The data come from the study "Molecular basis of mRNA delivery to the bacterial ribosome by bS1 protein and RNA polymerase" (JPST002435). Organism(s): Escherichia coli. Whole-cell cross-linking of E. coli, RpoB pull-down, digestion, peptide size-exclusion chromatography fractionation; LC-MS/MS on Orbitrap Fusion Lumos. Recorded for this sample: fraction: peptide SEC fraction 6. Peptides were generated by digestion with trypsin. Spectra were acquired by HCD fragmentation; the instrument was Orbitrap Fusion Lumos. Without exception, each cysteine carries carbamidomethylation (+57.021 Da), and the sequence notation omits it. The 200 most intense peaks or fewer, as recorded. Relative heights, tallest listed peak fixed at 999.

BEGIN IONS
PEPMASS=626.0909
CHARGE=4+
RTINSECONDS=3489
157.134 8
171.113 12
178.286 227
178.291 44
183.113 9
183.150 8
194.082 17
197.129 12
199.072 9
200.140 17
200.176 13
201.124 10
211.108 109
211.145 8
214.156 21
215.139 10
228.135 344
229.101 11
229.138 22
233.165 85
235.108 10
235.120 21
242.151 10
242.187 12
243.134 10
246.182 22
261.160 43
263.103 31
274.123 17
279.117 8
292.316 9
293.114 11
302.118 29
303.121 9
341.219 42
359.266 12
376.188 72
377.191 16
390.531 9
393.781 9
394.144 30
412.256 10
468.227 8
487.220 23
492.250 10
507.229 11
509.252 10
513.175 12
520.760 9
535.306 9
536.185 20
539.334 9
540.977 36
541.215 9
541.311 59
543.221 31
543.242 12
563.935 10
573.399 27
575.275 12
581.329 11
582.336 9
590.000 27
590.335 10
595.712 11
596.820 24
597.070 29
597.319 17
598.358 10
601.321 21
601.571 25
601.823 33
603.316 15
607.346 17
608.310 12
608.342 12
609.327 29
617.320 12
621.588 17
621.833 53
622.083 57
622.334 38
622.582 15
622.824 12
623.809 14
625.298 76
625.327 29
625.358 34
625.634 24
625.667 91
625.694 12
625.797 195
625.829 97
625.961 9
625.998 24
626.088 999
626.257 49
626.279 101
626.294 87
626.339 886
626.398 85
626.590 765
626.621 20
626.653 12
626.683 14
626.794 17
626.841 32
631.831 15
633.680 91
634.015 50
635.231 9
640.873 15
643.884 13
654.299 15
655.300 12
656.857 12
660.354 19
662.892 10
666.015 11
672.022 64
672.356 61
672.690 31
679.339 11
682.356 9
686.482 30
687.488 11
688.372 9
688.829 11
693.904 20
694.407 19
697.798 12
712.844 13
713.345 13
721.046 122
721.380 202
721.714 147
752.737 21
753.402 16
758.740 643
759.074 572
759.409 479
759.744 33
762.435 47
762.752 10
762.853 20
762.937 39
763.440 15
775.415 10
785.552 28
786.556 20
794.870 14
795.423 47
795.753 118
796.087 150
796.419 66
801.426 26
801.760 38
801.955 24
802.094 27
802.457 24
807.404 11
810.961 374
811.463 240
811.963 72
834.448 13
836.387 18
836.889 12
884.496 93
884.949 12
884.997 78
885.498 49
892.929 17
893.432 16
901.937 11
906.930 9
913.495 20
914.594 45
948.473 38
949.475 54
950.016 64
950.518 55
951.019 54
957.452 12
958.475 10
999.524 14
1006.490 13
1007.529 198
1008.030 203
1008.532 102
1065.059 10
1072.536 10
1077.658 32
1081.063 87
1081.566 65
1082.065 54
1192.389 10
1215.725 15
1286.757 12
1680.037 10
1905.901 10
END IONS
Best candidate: VQLFDMFPHTAHYEVLTLLVK (prob. 99%)
Mods: none | Molecular formula: C119H181N27O30S | Theoretical neutral mass: 2500.3188 Da | Mass error: +6.3 ppm | Share of listed intensity explained: 61% | Observed mass: 2500.334 Da | Residues whose order the peaks leave open: T10-H12, T17-L18, V20-K21
What each peak is:
y2 +VK 246.182
y3 +L 359.266
y5 +TL 573.399
y6 +L 686.482
y7 +V 785.552
y8 +E 914.594
y9 +Y 1077.658
y9^2 539.334
y12^2 +TAH 693.904
y13^2 +H 762.435
y14^2 +P 810.961
y14^3 540.977
y15^2 +F 884.496
y15^3 590.000
y16^2 +M 950.016
y16^3 633.680
y17^2 +D 1007.529
y17^3 672.022
y18^2 +F 1081.063
y18^3 721.046
y19^3 +L 758.740
y20^3 +Q 801.426
y20^4 601.321
b2 +VQ 228.135
b3 +L 341.219
b5 +FD 603.316
b12^2 712.844
y14-H2O^2 801.955
b2-NH3 211.108
b17-H2O^2 1006.490
a2 200.140
prec-H2O^4 621.588
prec-NH3^4 621.833
prec^4 626.088
prec^3 834.448
int(LT-H2O) 197.129
int(QL-CO) 214.156
int(LT) 215.139
int(LF-CO) 233.165
int(FD-CO) 235.108
int(PH) 235.120
int(QL) 242.151
int(LF) 261.160
int(FD) 263.103
int(MF) 279.117
int(YE) 293.114
int(LFD) 376.188
int(FDM) 394.144
int(LFDM) 507.229
int(FDMF) 541.215
b2 isotope 229.138
int(LFD) isotope 377.191
y14^3 isotope 541.311
y15^3 isotope 590.335
y20^4 isotope 601.571
y20^4 2nd isotope 601.823
prec-NH3^4 isotope 622.083
prec-NH3^4 2nd isotope 622.334
prec-NH3^4 3rd isotope 622.582
y16^3 isotope 634.015
y17^3 isotope 672.356
y17^3 2nd isotope 672.690
y6 isotope 687.488
y12^2 isotope 694.407
b12^2 isotope 713.345
y18^3 isotope 721.380
y18^3 2nd isotope 721.714
y19^3 isotope 759.074
y19^3 2nd isotope 759.409
y19^3 3rd isotope 759.744
y13^2 isotope 762.937
y13^2 2nd isotope 763.440
y7 isotope 786.556
y20^3 isotope 801.760
y20^3 2nd isotope 802.094
y14-H2O^2 isotope 802.457
y14^2 isotope 811.463
y14^2 2nd isotope 811.963
y15^2 isotope 884.997
y15^2 2nd isotope 885.498
y16^2 isotope 950.518
y16^2 2nd isotope 951.019
y17^2 isotope 1008.030
y17^2 2nd isotope 1008.532
y18^2 isotope 1081.566
y18^2 2nd isotope 1082.065